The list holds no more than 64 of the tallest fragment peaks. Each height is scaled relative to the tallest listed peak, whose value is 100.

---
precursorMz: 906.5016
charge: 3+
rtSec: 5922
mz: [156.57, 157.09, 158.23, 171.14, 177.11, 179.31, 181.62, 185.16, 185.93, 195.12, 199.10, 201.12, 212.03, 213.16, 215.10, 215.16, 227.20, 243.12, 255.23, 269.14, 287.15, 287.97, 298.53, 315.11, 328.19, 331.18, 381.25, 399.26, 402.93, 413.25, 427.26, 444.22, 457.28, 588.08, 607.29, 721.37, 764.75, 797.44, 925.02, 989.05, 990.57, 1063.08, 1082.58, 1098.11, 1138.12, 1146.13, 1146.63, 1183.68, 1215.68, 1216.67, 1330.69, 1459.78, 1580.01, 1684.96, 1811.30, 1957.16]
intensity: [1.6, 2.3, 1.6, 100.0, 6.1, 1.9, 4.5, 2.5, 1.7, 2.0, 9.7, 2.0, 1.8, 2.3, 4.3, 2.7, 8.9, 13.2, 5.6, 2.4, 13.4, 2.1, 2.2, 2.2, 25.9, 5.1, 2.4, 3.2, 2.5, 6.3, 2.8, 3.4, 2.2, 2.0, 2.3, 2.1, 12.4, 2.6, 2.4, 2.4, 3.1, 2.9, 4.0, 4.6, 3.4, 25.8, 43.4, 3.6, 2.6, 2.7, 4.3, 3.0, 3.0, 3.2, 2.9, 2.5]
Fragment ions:
* 201.12 = y4-NH3 2+
* 215.10 = b2
* 328.19 = b3
* 381.25 = internal LVPA
* 399.26 = a4
* 427.26 = b4
* 444.22 = internal PAFQ
* 607.29 = internal PAFQY
* 797.44 = y22 3+
* 1146.13 = y21 2+
* 1146.63 = b10
* 1215.68 = y12
* 1216.67 = y12 isotope
* 1330.69 = y13
* 1684.96 = y16
Proposed sequence: VDLVPAFQYLLKDAEAEVRAAVATK - fairly high
Molecular formula: C124H201N31O37 | Share of listed intensity explained: 33% | Protein match: Serine/threonine-protein phosphatase PP2A 65 kDa regulatory subunit (Pp2A-29B, P36179) | Location: 283-307 | Taxon: Drosophila melanogaster | Measured neutral mass: 2716.483 Da | Order taken from the database: V1-D2, P5-Y9, L11-K12, A14-K25

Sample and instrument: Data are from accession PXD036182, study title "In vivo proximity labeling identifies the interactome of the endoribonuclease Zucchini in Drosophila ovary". The sample was taken from Drosophila melanogaster. Recorded for this sample: material: ovary; extract: streptavidin-enriched biotinylated peptides. Digested with trypsin. Instrument and fragmentation method: Orbitrap Eclipse, HCD.